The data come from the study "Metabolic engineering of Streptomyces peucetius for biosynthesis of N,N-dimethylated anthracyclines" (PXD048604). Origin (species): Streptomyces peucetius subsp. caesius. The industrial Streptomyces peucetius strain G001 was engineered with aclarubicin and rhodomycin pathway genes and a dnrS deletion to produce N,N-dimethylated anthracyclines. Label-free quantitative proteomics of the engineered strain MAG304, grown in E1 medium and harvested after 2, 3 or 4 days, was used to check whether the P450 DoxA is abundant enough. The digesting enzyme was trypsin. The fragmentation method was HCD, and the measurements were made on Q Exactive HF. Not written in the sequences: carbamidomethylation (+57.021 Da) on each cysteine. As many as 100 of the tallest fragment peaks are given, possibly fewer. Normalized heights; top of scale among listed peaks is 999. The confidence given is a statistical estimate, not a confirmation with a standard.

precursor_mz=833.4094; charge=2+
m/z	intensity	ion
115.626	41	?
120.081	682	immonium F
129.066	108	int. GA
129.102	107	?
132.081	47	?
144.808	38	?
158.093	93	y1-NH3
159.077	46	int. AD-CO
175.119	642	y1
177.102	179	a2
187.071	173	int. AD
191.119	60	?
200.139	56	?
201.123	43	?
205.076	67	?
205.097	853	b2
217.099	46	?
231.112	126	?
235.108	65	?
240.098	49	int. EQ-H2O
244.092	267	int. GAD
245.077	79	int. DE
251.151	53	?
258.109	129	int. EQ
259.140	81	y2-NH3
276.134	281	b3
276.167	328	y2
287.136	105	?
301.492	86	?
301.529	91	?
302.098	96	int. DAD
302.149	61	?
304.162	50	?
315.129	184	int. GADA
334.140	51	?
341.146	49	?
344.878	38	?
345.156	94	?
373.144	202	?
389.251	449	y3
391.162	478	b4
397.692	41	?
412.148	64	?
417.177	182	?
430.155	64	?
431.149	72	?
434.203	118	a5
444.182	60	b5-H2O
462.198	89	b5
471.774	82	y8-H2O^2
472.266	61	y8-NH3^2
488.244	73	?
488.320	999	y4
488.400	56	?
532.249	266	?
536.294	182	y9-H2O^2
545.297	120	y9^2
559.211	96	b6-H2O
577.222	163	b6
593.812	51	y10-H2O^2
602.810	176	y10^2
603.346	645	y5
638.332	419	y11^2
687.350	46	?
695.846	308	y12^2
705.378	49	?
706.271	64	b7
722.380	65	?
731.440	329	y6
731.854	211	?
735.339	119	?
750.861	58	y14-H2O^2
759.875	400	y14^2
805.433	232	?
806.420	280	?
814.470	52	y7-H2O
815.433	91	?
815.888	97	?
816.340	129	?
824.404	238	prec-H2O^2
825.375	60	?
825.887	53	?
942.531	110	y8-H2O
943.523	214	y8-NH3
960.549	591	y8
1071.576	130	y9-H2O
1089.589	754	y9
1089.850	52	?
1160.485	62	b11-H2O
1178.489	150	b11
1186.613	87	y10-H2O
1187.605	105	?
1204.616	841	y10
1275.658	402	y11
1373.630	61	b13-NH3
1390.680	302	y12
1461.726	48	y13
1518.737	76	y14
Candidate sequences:
#1 FGADADEQTKDVLTR 99%
Elemental formula: C70H112N20O27 | Calculated monoisotopic mass: 1664.8006 Da | Share of listed intensity explained: 78% | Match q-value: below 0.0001 | Measured neutral mass: 1664.804 Da